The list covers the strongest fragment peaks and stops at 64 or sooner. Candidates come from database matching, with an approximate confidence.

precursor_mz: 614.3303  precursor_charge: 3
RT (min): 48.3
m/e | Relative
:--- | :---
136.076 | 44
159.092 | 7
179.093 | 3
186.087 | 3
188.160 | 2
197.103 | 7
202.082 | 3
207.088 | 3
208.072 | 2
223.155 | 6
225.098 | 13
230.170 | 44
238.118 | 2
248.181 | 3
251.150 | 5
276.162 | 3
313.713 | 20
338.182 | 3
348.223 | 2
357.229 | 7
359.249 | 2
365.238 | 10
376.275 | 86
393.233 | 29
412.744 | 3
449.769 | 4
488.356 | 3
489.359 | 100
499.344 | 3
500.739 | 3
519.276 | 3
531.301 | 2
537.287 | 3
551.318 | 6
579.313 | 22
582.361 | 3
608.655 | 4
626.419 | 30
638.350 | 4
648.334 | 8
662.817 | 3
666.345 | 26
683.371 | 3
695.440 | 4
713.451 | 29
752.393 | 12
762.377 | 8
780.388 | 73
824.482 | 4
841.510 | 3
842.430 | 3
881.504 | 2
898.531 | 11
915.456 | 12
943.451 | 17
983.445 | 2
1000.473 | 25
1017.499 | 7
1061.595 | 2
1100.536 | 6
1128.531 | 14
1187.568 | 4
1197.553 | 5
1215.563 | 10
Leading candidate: [TMT6plex]-YWSNYGQSHLK[TMT6plex] (prob. 0.99)
Calculated mass: 1839.9674 Da; Error: +0.9 ppm; Bonds covered: 10 of 10; Protein match: Tripeptidyl-peptidase 2 (TppII, Q9V6K1); Position in protein: 851-861; Protein's organism: Drosophila melanogaster; Precursor neutral mass: 1839.969 Da; Stretches of unproven order: none
Ions assigned: 376.275 -> y(1) +K[TMT6plex]; 489.359 -> y(2) +L; 626.419 -> y(3) +H; 313.713 -> y(3)++; 713.451 -> y(4) +S; 357.229 -> y(4)++; 841.510 -> y(5) +Q; 898.531 -> y(6) +G; 449.769 -> y(6)++; 1061.595 -> y(7) +Y; 531.301 -> y(7)++; 393.233 -> b(1) +[TMT6plex]-Y; 579.313 -> b(2) +W; 666.345 -> b(3) +S; 780.388 -> b(4) +N; 943.451 -> b(5) +Y; 1000.473 -> b(6) +G; 1128.531 -> b(7) +Q; 1215.563 -> b(8) +S; 359.249 -> y(1)-NH3; 695.440 -> y(4)-H2O; 348.223 -> y(4)-H2O++; 824.482 -> y(5)-NH3; 412.744 -> y(5)-NH3++; 881.504 -> y(6)-NH3; 648.334 -> b(3)-H2O; 762.377 -> b(4)-H2O; 983.445 -> b(6)-NH3; 1197.553 -> b(8)-H2O; 365.238 -> a(1); 551.318 -> a(2); 638.350 -> a(3); 752.393 -> a(4); 915.456 -> a(5); 1100.536 -> a(7); 1187.568 -> a(8); 608.655 -> prec-NH3+++; 186.087 -> internal GQ; 197.103 -> internal SH-CO; 202.082 -> internal SN; 207.088 -> internal SH-H2O; 223.155 -> internal HL-CO; 225.098 -> internal SH; 251.150 -> internal HL; 338.182 -> internal SHL; 136.076 -> Y immonium; 159.092 -> W immonium; 230.170 -> intact tag

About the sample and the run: The sample was taken from Drosophila melanogaster. Cleaved with trypsin. Instrument: Orbitrap Fusion, HCD.